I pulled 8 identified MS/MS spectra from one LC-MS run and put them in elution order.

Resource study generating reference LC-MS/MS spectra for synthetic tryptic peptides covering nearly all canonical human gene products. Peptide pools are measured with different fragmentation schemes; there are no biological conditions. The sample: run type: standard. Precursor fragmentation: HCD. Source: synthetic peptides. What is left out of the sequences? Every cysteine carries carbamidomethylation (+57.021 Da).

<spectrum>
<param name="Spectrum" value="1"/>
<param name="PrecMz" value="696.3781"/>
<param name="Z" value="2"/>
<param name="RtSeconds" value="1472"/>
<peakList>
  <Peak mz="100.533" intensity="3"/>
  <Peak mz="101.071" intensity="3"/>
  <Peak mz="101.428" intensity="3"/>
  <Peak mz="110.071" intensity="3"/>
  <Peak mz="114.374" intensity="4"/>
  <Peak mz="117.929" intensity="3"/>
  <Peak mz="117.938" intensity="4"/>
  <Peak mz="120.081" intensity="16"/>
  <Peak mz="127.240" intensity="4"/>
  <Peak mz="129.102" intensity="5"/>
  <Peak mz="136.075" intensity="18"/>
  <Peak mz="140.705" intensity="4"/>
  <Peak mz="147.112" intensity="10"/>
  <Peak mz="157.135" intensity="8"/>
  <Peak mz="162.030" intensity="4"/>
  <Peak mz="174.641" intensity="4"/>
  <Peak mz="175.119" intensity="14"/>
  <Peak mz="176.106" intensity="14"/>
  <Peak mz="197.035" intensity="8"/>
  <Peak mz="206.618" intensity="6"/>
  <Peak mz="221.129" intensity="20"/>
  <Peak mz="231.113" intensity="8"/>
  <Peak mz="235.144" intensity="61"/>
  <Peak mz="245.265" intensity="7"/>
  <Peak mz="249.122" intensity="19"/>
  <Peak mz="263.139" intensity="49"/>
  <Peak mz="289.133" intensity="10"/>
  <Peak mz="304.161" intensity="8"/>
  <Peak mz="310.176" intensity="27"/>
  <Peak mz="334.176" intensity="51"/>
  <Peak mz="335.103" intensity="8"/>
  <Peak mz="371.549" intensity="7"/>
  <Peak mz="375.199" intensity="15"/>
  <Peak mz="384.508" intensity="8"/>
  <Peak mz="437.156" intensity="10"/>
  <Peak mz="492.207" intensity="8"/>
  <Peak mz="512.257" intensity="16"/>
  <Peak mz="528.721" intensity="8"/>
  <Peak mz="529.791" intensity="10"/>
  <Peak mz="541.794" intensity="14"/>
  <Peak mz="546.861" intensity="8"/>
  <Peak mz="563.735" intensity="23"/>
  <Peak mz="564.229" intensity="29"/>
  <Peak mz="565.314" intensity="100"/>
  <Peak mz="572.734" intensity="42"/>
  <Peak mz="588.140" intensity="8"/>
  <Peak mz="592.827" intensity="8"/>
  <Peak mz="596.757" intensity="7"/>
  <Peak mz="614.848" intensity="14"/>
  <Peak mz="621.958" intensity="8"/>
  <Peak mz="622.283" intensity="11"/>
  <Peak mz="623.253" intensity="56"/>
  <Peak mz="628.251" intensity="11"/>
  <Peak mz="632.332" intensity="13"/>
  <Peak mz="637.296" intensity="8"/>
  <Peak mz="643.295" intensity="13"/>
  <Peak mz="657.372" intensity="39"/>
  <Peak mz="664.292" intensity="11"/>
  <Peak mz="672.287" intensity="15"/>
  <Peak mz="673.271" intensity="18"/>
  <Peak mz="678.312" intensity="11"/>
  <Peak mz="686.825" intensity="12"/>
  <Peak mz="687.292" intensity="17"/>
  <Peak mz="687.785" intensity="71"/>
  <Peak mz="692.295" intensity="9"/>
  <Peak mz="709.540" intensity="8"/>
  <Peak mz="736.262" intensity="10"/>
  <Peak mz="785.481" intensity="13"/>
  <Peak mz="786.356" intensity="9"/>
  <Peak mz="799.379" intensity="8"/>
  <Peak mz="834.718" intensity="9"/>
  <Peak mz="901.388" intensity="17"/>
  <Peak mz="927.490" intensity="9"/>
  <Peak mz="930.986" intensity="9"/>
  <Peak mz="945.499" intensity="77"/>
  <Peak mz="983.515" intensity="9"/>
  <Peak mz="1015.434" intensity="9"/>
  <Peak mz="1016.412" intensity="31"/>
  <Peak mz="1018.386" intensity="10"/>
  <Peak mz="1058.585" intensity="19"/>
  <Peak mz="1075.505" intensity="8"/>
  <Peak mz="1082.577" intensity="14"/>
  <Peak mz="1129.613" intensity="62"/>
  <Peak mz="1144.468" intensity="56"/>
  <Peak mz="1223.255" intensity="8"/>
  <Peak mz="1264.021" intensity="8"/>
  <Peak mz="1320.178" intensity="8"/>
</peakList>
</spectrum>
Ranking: {"YVAICKPLHYK": "confident, 99%"}
Mods: only the fixed ones; Elemental formula: C66H102N16O15S; Theoretical neutral mass: 1390.7431 Da; Order taken from the database: C5-K6, P7-H9
Annotation: immonium H (110.071), y1-18 (129.102), immonium Y (136.075), y1 (147.112), a2 (235.144), b2 (263.139), y2 (310.176), b3 (334.176), y8^2 (529.791), b9^2 (541.794), y9^2 (565.314), y10^2 (614.848), y5 (657.372), y7 (945.499), y8 (1058.585), b9 (1082.577), y9 (1129.613)

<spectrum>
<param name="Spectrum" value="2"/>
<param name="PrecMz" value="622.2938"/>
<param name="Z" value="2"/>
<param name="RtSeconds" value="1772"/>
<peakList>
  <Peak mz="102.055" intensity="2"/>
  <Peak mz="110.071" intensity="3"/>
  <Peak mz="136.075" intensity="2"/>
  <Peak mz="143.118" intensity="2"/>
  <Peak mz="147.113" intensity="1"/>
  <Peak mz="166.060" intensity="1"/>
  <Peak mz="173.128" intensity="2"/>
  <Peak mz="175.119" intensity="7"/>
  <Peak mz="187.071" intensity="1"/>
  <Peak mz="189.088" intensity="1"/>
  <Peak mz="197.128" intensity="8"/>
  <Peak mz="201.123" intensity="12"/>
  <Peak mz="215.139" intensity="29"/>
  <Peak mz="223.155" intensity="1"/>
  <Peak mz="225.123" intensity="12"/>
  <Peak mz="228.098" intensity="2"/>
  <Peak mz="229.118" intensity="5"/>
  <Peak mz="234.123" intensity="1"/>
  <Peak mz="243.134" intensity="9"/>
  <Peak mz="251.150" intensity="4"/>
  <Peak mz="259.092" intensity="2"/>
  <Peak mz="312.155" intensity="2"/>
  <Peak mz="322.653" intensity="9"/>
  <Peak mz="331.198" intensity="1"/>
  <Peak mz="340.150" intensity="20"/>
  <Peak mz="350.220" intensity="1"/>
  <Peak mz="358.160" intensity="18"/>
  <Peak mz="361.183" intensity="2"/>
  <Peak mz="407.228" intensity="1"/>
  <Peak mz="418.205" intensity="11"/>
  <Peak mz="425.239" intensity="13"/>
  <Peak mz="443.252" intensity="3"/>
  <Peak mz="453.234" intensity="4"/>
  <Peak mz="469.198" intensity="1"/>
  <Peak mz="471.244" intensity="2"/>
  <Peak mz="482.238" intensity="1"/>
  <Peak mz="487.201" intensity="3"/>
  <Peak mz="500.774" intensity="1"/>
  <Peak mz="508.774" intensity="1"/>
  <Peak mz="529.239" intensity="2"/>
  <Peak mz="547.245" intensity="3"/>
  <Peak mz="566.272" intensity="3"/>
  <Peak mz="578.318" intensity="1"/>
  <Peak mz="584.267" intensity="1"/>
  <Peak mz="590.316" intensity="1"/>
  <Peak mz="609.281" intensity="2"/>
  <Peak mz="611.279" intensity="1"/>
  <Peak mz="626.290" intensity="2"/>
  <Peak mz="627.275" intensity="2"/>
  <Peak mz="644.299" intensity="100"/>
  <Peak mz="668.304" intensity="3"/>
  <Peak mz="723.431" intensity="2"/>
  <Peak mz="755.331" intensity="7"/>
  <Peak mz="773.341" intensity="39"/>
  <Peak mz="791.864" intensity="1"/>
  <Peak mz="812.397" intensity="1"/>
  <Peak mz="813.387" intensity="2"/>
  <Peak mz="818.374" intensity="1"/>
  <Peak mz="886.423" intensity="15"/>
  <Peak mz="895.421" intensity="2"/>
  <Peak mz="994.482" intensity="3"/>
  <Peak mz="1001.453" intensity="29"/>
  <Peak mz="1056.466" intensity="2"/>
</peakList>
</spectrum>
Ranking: {"ELDIEPEGGER": "confident, 99%"}
Mods: none; Elemental formula: C51H82N14O22; Theoretical neutral mass: 1242.5728 Da; Order taken from the database: E1-L2, G9-E10
Annotation: a1 (102.055), y1 (175.119), internal-EG (187.071), internal-LD-28 (201.123), a2 (215.139), b2-18 (225.123), internal-LD (229.118), b2 (243.134), y6^2 (322.653), b3-18 (340.150), b3 (358.160), y3 (361.183), y4 (418.205), a4 (443.252), b4-18 (453.234), b4 (471.244), y5-18 (529.239), y5 (547.245), y6-18 (626.290), y6-17 (627.275), y6 (644.299), y7-18 (755.331), y7 (773.341), y8 (886.423), y9 (1001.453)

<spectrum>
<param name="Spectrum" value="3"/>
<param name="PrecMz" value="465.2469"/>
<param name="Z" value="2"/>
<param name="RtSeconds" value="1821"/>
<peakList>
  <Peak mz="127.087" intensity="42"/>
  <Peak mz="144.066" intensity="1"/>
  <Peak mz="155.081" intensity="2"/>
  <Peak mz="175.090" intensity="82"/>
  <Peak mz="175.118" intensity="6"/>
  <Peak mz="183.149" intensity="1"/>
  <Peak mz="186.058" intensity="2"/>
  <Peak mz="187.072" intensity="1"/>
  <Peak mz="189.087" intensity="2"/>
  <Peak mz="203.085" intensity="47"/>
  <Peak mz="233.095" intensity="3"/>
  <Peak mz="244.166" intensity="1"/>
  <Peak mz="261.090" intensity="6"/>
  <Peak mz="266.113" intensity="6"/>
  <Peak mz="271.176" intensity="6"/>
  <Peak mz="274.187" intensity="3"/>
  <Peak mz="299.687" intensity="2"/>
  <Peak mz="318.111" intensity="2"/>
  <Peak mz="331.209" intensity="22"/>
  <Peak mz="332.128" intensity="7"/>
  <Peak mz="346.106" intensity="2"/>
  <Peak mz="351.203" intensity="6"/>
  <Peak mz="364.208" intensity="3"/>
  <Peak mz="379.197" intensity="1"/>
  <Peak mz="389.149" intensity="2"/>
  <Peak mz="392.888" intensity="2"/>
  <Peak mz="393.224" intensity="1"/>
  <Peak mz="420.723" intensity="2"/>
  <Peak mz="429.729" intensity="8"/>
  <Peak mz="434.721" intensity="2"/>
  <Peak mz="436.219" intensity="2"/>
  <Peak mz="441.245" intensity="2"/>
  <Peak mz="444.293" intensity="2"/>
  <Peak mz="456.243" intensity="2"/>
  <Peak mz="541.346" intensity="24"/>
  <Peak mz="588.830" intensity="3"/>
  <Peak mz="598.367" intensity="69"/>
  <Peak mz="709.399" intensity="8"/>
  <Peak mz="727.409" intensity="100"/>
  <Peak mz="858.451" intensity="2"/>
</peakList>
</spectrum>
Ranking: {"AMEGPLGVR": "confident, 99%"}
Mods: none; Elemental formula: C39H68N12O12S; Theoretical neutral mass: 928.4800 Da; Order taken from the database: none
Annotation: internal-GP-28 (127.087), internal-GP (155.081), a2 (175.090), y1 (175.118), internal-EG (187.072), b2 (203.085), internal-ME-28 (233.095), internal-ME (261.090), y5^2 (271.176), y2 (274.187), y6^2 (299.687), internal-MEG (318.111), y3 (331.209), b3 (332.128), y7^2 (364.208), b4 (389.149), y8-18^2 (420.723), y8^2 (429.729), y4 (444.293), prec-18^2 (456.243), y5 (541.346), y6 (598.367), y7-18 (709.399), y7 (727.409), y8 (858.451)

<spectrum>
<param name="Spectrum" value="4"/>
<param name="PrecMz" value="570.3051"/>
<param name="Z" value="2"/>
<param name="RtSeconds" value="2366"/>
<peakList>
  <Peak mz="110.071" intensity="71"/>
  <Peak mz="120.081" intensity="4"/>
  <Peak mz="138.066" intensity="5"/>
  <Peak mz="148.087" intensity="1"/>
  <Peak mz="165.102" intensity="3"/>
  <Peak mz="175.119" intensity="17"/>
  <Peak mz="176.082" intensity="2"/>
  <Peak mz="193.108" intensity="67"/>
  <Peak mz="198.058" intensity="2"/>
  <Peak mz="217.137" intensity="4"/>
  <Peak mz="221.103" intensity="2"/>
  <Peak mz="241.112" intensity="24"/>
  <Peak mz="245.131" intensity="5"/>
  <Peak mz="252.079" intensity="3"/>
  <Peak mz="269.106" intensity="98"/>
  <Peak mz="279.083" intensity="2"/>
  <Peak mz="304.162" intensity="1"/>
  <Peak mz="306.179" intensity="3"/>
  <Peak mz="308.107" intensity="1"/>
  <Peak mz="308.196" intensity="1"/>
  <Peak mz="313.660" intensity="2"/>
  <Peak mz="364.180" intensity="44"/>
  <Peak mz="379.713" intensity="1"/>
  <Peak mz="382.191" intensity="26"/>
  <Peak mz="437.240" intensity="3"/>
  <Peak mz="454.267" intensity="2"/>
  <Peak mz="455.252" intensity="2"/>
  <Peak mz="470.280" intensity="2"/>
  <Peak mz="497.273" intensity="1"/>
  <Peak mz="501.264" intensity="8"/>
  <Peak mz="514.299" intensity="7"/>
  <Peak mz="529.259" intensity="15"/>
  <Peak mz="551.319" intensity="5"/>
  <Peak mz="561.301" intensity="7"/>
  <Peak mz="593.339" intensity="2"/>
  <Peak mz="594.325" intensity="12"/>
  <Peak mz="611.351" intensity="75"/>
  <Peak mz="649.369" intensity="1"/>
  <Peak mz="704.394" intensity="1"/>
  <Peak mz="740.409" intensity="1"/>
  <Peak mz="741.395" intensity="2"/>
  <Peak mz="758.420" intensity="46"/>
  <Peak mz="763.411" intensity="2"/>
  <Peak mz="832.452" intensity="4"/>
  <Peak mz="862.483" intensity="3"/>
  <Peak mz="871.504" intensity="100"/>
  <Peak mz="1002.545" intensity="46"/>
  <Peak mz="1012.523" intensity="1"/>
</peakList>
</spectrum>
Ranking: {"HMLFPPLER": "confident, 99%"}
Mods: none; Elemental formula: C53H82N14O12S; Theoretical neutral mass: 1138.5957 Da; Order taken from the database: P6-L7
Annotation: immonium H (110.071), immonium F (120.081), y1 (175.119), internal-ML-28 (217.137), a2 (241.112), internal-ML (245.131), b2 (269.106), y2 (304.162), y5^2 (306.179), internal-PPL (308.196), b5^2 (313.660), b3-18 (364.180), y6^2 (379.713), b3 (382.191), internal-PPLE (437.240), y4-17 (497.273), a4 (501.264), y4 (514.299), b4 (529.259), prec-18^2 (561.301), y5-18 (593.339), y5-17 (594.325), y5 (611.351), y6-18 (740.409), y6-17 (741.395), y6 (758.420), y7 (871.504), y8 (1002.545)

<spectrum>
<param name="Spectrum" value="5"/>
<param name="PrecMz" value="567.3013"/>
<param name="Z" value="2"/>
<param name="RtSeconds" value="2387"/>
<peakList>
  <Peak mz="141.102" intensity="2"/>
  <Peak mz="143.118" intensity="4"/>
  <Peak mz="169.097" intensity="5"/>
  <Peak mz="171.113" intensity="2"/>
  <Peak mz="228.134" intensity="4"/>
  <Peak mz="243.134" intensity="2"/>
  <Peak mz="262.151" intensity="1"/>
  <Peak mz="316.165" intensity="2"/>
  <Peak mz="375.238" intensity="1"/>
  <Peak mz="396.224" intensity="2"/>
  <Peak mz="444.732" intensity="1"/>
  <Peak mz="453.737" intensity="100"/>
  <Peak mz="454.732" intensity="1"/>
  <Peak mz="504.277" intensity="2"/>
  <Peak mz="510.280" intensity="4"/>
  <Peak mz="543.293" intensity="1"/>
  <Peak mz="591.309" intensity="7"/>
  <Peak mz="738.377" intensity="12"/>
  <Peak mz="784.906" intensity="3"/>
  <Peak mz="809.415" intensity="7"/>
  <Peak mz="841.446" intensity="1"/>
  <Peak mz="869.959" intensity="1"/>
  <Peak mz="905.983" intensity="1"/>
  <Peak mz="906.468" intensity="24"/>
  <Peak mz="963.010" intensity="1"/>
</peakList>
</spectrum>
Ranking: {"GGLPAFSEISR": "confident, 99%"}
Mods: none; Elemental formula: C50H80N14O16; Theoretical neutral mass: 1132.5877 Da; Order taken from the database: S10-R11
Annotation: internal-PA-28 (141.102), internal-GL-28 (143.118), internal-PA (169.097), internal-GL (171.113), b3 (228.134), internal-EI (243.134), y2 (262.151), internal-PAF (316.165), y3 (375.238), b5 (396.224), y8-18^2 (444.732), y8^2 (453.737), y4 (504.277), y9^2 (510.280), b6 (543.293), y5 (591.309), y6 (738.377), y7 (809.415), y8 (906.468)

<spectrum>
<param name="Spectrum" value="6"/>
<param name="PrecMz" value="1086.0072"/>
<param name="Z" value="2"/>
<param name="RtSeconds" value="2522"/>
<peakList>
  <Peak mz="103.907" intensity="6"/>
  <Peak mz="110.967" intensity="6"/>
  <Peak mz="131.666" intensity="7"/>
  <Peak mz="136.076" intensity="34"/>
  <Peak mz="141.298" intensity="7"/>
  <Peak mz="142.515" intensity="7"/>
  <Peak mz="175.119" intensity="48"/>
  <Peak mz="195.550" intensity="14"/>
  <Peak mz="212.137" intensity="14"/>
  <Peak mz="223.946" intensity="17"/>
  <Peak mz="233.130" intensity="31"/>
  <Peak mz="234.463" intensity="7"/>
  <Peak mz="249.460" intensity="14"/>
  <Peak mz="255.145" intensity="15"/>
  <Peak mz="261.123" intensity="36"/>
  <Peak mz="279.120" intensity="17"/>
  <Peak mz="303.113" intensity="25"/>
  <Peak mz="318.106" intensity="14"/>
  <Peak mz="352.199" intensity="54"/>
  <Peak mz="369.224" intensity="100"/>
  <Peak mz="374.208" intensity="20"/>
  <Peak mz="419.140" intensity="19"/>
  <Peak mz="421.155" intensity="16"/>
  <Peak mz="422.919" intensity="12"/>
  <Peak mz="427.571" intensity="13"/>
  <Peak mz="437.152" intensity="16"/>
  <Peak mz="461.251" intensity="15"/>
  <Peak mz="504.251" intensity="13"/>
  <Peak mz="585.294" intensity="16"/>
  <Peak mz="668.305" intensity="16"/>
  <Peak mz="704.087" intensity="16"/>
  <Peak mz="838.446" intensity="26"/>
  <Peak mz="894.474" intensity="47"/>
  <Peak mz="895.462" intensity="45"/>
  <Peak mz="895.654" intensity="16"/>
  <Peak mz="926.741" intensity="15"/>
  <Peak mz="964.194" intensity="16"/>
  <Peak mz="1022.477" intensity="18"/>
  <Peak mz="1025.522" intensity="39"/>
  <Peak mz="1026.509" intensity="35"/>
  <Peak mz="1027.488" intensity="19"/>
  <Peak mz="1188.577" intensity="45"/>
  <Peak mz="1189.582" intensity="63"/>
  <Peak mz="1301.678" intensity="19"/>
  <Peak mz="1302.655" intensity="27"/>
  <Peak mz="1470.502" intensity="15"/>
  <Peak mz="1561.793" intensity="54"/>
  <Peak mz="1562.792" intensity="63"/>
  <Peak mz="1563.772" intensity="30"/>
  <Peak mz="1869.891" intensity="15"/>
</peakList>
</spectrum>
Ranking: {"MNGYGSPYLYMGGPVSQPPR": "fairly confident, 90%"}
Mods: none; Elemental formula: C97H143N25O28S2; Theoretical neutral mass: 2169.9976 Da; Order taken from the database: M1-G3, Y4-S6, P7-Y8, G12-Q17
Annotation: immonium Y (136.076), y1 (175.119), y2-17 (255.145), b3 (303.113), y3-17 (352.199), y3 (369.224), internal-PYL (374.208), y10-18^2 (504.251), y9 (894.474), y10 (1025.522), y11 (1188.577), y11+i (1189.582), y12 (1301.678), y14 (1561.793), y14+i (1562.792)

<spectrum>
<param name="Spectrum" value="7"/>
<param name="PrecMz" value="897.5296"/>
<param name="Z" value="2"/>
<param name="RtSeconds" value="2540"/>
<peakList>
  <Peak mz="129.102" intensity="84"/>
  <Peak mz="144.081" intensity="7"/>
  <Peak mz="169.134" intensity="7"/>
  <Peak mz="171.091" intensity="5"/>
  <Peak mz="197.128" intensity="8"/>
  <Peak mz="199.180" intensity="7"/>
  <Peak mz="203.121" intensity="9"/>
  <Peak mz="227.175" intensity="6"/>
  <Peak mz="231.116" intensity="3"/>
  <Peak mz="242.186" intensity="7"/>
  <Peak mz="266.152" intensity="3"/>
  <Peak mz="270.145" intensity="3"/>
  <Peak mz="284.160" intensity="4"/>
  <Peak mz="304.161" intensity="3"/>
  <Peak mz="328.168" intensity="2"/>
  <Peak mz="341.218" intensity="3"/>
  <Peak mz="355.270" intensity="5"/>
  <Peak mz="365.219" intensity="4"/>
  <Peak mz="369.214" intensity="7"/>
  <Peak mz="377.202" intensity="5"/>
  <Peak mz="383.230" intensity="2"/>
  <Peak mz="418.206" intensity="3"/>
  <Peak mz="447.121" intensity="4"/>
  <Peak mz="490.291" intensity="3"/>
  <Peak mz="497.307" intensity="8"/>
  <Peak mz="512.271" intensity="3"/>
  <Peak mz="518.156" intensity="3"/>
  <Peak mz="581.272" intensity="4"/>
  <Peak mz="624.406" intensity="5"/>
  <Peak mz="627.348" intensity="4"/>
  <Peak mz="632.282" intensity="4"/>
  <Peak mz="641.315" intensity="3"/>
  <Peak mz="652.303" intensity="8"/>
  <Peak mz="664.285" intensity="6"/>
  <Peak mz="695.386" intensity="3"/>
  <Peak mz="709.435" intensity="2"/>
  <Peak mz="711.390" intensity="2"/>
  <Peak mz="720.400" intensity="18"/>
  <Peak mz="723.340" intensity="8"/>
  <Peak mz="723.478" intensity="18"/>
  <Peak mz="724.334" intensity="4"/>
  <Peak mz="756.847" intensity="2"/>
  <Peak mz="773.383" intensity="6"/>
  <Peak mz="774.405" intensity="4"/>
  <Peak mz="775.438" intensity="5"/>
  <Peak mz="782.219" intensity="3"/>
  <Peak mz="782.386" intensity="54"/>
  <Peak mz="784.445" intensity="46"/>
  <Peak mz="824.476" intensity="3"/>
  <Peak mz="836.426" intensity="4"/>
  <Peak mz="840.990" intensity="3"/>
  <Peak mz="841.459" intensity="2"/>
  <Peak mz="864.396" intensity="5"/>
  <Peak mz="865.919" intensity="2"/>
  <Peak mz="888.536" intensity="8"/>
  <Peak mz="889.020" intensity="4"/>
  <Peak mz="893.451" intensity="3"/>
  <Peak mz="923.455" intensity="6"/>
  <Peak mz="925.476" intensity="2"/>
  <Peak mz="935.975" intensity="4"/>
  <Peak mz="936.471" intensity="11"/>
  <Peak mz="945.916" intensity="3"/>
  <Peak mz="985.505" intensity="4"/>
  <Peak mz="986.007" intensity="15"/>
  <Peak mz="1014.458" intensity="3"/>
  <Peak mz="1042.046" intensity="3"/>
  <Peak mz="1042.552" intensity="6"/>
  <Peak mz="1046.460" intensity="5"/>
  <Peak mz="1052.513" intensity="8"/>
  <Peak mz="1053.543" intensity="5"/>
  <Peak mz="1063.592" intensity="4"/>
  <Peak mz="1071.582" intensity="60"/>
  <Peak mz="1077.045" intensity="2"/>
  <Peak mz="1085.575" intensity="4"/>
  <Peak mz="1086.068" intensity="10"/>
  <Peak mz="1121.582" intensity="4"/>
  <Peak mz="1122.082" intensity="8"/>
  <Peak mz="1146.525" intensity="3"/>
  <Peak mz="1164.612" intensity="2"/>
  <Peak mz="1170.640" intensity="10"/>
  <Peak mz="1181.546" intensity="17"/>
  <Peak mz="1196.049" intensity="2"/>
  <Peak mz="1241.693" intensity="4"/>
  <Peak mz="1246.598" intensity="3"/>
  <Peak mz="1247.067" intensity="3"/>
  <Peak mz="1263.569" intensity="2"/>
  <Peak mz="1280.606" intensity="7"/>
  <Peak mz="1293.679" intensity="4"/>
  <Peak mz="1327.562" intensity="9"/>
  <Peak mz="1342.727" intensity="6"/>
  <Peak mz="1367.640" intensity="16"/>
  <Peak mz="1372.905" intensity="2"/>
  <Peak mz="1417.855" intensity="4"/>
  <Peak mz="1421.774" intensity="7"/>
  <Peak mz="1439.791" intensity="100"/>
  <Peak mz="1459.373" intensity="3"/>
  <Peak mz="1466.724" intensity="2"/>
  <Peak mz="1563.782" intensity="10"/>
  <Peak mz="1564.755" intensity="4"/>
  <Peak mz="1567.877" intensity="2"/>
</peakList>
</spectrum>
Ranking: {"LLKPTAVPSIFHLTEK": "confident, 99%"}
Mods: none; Elemental formula: C85H140N20O22; Theoretical neutral mass: 1793.0451 Da; Order taken from the database: P8-I10, T14-E15
Annotation: y1-18 (129.102), internal-VP-28 (169.134), internal-VP (197.128), a2 (199.180), b2 (227.175), internal-LK (242.186), internal-VPS-18 (266.152), internal-PTA (270.145), internal-VPS (284.160), b3 (355.270), internal-PTAV (369.214), y3 (377.202), y4 (490.291), b6 (624.406), y5 (627.348), internal-PSIFHL (695.386), b13^2 (709.435), y13-18^2 (711.390), y13^2 (720.400), b7 (723.478), y6 (774.405), y14-18^2 (775.438), y14^2 (784.445), b15^2 (824.476), y15^2 (840.990), prec-18^2 (888.536), prec-17^2 (889.020), y9 (1071.582), y10 (1170.640), y11 (1241.693), y12 (1342.727), b13 (1417.855), y13-18 (1421.774), y13 (1439.791), y14 (1567.877)

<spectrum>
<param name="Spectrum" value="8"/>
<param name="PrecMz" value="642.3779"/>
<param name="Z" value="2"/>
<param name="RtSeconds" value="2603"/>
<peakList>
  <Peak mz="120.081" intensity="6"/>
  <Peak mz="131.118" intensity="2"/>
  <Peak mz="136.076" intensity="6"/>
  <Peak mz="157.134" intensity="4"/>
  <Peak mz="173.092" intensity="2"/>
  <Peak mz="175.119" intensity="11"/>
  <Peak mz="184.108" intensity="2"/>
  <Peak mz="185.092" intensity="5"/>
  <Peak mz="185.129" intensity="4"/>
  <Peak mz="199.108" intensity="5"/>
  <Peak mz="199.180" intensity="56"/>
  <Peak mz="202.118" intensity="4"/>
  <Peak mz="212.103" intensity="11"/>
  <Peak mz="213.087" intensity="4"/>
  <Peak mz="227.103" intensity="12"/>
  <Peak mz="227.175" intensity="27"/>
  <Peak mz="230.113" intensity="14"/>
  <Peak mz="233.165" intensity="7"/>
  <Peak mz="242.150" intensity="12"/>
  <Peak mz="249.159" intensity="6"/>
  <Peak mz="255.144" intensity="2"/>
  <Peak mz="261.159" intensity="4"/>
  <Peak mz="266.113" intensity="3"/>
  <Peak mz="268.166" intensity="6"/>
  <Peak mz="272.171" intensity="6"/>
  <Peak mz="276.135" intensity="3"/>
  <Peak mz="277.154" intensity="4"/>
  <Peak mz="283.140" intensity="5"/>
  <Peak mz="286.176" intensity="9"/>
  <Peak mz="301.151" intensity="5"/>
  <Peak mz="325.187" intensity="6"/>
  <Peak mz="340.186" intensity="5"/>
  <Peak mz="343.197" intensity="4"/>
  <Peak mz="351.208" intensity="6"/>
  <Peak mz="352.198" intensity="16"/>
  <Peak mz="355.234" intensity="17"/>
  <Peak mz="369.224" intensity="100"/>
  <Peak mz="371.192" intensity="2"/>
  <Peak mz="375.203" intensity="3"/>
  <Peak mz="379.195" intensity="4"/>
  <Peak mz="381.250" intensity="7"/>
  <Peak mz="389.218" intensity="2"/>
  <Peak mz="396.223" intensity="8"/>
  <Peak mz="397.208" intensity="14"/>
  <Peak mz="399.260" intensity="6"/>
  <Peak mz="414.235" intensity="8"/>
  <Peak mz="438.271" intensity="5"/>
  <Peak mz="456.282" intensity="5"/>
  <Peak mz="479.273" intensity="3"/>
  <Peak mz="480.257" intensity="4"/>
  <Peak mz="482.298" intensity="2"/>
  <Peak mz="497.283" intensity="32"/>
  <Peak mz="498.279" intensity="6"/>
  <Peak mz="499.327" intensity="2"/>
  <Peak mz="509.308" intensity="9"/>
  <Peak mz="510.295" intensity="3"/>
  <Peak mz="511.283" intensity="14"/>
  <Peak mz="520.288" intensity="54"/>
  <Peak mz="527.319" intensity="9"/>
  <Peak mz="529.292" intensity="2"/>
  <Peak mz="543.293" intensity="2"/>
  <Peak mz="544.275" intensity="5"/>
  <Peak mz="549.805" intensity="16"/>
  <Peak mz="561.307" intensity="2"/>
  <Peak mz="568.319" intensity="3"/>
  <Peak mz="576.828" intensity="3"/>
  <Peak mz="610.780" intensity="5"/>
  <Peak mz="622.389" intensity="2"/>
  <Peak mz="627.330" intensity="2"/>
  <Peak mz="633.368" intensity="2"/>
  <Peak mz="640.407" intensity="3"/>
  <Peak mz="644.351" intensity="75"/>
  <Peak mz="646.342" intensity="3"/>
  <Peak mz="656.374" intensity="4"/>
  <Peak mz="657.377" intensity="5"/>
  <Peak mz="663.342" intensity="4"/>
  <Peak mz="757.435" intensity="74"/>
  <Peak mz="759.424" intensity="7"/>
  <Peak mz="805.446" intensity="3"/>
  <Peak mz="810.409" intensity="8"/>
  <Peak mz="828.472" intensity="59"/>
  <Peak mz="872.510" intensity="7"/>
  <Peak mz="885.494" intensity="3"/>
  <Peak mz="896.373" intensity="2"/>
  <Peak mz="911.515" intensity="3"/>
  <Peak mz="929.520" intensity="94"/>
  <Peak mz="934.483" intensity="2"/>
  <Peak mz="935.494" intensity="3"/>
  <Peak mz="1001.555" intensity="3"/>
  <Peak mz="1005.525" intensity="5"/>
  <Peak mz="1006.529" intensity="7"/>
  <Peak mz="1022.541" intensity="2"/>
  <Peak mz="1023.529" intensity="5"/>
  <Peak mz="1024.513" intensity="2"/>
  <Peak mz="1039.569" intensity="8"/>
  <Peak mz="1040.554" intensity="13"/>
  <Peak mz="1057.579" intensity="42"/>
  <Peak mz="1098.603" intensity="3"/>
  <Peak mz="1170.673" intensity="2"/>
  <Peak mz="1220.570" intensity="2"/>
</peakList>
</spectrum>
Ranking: {"LLQTALFQPPR": "confident, 99%"}
Mods: none; Elemental formula: C60H98N16O15; Theoretical neutral mass: 1282.7398 Da; Order taken from the database: none
Annotation: immonium F (120.081), internal-AL-28 (157.134), internal-TA (173.092), y1 (175.119), internal-AL (185.129), a2 (199.180), internal-QT-28 (202.118), internal-QT-18 (212.103), b2 (227.175), internal-QT (230.113), internal-LF-28 (233.165), internal-LQ (242.150), y2-17 (255.144), internal-LF (261.159), internal-TAL-18 (268.166), y2 (272.171), internal-FQ (276.135), internal-QTA-18 (283.140), internal-TAL (286.176), internal-QTA (301.151), internal-LQT-18 (325.187), internal-LQT (343.197), y3-17 (352.198), b3 (355.234), y3 (369.224), internal-LFQ (389.218), internal-LQTA (414.235), b4-18 (438.271), b4 (456.282), y4-18 (479.273), y4-17 (480.257), y4 (497.283), a5 (499.327), b5-18 (509.308), b5-17 (510.295), y9-18^2 (520.288), b5 (527.319), y9^2 (529.292), y10-18^2 (576.828), b6-18 (622.389), y5-17 (627.330), prec-18^2 (633.368), b6 (640.407), y5 (644.351), y6 (757.435), y7 (828.472), y8-18 (911.515), y8 (929.520), y9-18 (1039.569), y9-17 (1040.554), y9 (1057.579), y10 (1170.673)